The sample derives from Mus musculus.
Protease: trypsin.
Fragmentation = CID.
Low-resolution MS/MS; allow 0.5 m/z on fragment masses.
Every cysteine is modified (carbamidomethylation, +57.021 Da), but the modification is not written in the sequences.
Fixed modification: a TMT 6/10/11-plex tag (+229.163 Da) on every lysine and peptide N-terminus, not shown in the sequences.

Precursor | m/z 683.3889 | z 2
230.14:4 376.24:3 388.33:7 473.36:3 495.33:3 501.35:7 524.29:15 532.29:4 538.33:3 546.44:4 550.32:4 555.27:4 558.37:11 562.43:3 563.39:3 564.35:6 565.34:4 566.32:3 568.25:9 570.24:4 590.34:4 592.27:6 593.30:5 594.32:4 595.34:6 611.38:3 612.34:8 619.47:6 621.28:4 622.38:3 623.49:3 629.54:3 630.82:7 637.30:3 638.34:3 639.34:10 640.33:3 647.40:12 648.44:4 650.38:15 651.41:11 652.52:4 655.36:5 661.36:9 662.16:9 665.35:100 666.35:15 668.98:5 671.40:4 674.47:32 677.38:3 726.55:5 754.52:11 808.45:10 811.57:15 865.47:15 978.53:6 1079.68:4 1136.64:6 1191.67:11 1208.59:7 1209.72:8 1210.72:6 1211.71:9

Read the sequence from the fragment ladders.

The uncharged mass of the precursor at m/z 683.3889 (2+) is 1364.763 Da.

y series | from C-terminus | start H2O + H+ (19.018):
y? 555.27: +536.25 = an open gap
y? 612.34: +57.07 = G
y? 808.45: +196.11 = a gap that fits P + V (order open)
y? 865.47: +57.02 = G
y? 978.53: +113.06 = L/I
y? 1079.68: +101.15 = T
Subtract the last y ion from the whole peptide (MH+): 286.09 = G with the terminal +229.16

b series (read from the N-terminus; start 1.007, a proton):
b2 388.33: +387.32 = a gap that fits A + S, or G + T, after taking off the terminal +229.16 (order open)
b3 501.35: +113.02 = L/I
b4 558.37: +57.02 = G
b5 655.36: +96.99 = P
b6 754.52: +99.16 = V
b7 811.57: +57.05 = G
b? 1191.67: +380.10 = an open gap
From the last b ion to the whole peptide (MH+, less water): 156.09 = R

Putting the steps together: GTLGPVG(380.10 Da)R. This is not a full sequence. Mass does not tell L from I, so L stands for either.

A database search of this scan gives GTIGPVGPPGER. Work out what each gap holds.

The gap of 380.10 is PPGE, calculated 380.170.
Peptide mass: 1364.762 Da (calculated).

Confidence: 0.99
Assigned peaks:
precursor-H2O++: 674.47
b7: 811.57
y9: 865.47
b6: 754.52
b11: 1191.67
b4: 558.37
y8: 808.45
y6: 612.34
b3: 501.35
b2: 388.33
y10: 978.53
y6-NH3: 595.34
b5: 655.36
y11: 1079.68
y5: 555.27
a3: 473.36
y5-NH3: 538.33